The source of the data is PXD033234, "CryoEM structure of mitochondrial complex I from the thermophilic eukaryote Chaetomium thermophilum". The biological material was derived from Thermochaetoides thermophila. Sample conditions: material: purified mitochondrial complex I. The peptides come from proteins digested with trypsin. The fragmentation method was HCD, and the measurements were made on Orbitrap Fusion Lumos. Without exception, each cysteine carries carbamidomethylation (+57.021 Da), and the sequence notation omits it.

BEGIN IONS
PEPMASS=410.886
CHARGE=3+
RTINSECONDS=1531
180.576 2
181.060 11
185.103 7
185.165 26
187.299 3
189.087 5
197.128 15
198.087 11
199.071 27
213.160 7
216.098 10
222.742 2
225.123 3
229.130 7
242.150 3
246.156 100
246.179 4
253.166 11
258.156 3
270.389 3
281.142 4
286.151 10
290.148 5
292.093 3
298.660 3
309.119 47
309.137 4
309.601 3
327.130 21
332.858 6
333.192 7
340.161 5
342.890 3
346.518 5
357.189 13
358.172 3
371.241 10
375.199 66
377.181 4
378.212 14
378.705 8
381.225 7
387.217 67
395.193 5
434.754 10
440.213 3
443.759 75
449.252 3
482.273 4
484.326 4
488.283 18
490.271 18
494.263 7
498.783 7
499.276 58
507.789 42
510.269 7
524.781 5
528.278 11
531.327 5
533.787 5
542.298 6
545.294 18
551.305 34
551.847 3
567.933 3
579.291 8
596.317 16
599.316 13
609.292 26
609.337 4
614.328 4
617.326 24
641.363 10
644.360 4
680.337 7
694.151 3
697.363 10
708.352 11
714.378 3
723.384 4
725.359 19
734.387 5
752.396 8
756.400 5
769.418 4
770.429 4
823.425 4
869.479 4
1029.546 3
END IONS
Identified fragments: 246.156 y2 | 443.759 y7(2+) | 387.217 y6(2+) | 375.199 y3 | 499.276 y8-NH3(2+) | 507.789 y8(2+) | 551.305 y9(2+) | 199.071 b2-H2O | 617.326 y5 | 327.130 b3-H2O | 725.359 b6-H2O | 488.283 y4 | 596.317 b5-H2O | 378.212 y6-H2O(2+) | 599.316 y5-H2O | 357.189 y3-H2O | 528.278 int. REIE | 198.087 int. SQ-H2O | 216.098 int. SQ | 434.754 y7-H2O(2+) | 286.151 int. RE | 378.705 y6-NH3(2+) | 229.130 y2-NH3 | 498.783 y8-H2O(2+) | 542.298 y9-H2O(2+) | 189.087 a2 | 756.400 y6-NH3 | 869.479 y7-NH3 | 614.328 b5 | 242.150 int. QL | 358.172 y3-NH3 | 440.213 b4-H2O | 298.660 b5-H2O(2+) | 258.156 int. RE-CO
Match: ESQLREIEAR 99%
Modifications: none; Chemical formula: C50H87N17O19; Calculated mass: 1229.6364 Da; Explained intensity: 63%; Cleavages seen: 8 of 9; Protein's organism: Chaetomium thermophilum; Measured neutral mass: 1229.636 Da